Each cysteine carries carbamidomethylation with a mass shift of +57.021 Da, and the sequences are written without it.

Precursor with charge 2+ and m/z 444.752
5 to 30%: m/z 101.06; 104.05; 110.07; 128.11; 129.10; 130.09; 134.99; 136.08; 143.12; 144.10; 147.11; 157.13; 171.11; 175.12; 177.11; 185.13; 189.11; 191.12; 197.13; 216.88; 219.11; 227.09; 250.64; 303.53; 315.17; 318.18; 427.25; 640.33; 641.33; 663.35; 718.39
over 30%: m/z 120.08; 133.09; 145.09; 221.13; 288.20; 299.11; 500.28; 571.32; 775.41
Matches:
  LGFAPDLR, probability 0.99
Formula: C41H65N11O11; Theoretical neutral mass: 887.4865 Da; Precursor neutral mass: 887.489 Da; Stretches of unproven order: P5-D6
Fragment ions: 120.08 (imm F); 288.20 (y2); 775.41 (y7); 500.28 (y4); 571.32 (y5); 718.39 (y6); 175.12 (y1); 318.18 (b3); 250.64 (y4^2); 171.11 (b2); 143.12 (a2); 191.12 (internal FA-CO); 219.11 (internal FA)

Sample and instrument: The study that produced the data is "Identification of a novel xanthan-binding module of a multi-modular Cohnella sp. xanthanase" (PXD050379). Organism: Cohnella sp. The sample: strain: 56 VKM B-36720; genome: JAZDQE000000000; material: culture supernatant (secretome); extract: in-gel tryptic digest. Proteins were subjected to digestion with trypsin. MS/MS on Q Exactive HF, fragmentation by HCD.